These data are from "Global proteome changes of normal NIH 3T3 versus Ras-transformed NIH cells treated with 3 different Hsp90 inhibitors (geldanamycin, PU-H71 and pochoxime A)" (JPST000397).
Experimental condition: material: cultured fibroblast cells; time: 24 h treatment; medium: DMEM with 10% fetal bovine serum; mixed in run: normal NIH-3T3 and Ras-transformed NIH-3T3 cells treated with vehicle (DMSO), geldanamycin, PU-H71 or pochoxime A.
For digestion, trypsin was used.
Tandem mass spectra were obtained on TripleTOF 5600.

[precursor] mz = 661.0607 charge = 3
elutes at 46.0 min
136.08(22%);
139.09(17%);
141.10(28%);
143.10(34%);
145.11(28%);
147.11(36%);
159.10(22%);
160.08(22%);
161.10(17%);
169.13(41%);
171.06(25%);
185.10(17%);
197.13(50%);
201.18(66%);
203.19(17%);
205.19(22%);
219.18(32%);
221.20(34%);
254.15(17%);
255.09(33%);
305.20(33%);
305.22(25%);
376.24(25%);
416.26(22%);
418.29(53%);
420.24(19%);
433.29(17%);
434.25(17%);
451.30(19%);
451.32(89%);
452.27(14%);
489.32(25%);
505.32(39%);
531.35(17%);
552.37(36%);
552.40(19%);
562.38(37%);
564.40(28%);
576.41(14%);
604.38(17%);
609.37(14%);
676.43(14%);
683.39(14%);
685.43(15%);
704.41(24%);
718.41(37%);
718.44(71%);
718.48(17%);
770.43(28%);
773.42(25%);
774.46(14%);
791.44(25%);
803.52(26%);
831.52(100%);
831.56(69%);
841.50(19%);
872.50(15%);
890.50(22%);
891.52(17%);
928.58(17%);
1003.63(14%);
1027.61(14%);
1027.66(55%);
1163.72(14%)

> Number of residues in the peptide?
Residues: 14.

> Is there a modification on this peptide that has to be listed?
Yes, it carries an iTRAQ 8-plex tag on the N-terminus and an iTRAQ 8-plex tag on K14.

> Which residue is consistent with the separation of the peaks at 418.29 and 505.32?
The separation is 87.03, consistent with serine (S) at residue mass 87.03.

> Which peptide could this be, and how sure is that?
(+304.21)-ISVGGLPVLASMTK(+304.21) [fairly confident, 90%]

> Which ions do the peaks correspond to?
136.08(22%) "?";
139.09(17%) "?";
141.10(28%) "?";
143.10(34%) "?";
145.11(28%) "?";
147.11(36%) "?";
159.10(22%) "?";
160.08(22%) "?";
161.10(17%) "?";
169.13(41%) "?";
171.06(25%) "?";
185.10(17%) "?";
197.13(50%) "?";
201.18(66%) "?";
203.19(17%) "?";
205.19(22%) "?";
219.18(32%) "?";
221.20(34%) "?";
254.15(17%) "?";
255.09(33%) "?";
305.20(33%) "?";
305.22(25%) "?";
376.24(25%) "?";
416.26(22%) "?";
418.29(53%) "b1";
420.24(19%) "?";
433.29(17%) "?";
434.25(17%) "?";
451.30(19%) "?";
451.32(89%) "y1";
452.27(14%) "?";
489.32(25%) "?";
505.32(39%) "b2";
531.35(17%) "?";
552.37(36%) "y2";
552.40(19%) "?";
562.38(37%) "?";
564.40(28%) "?";
576.41(14%) "a3";
604.38(17%) "?";
609.37(14%) "?";
676.43(14%) "?";
683.39(14%) "?";
685.43(15%) "?";
704.41(24%) "?";
718.41(37%) "?";
718.44(71%) "b5";
718.48(17%) "?";
770.43(28%) "y4";
773.42(25%) "?";
774.46(14%) "?";
791.44(25%) "?";
803.52(26%) "?";
831.52(100%) "b6";
831.56(69%) "?";
841.50(19%) "?";
872.50(15%) "?";
890.50(22%) "?";
891.52(17%) "?";
928.58(17%) "b7";
1003.63(14%) "?";
1027.61(14%) "?";
1027.66(55%) "b8";
1163.72(14%) "?"

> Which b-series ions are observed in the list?
b1, b2, b5, b6, b7 and b8.

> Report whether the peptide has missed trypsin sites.
No, none.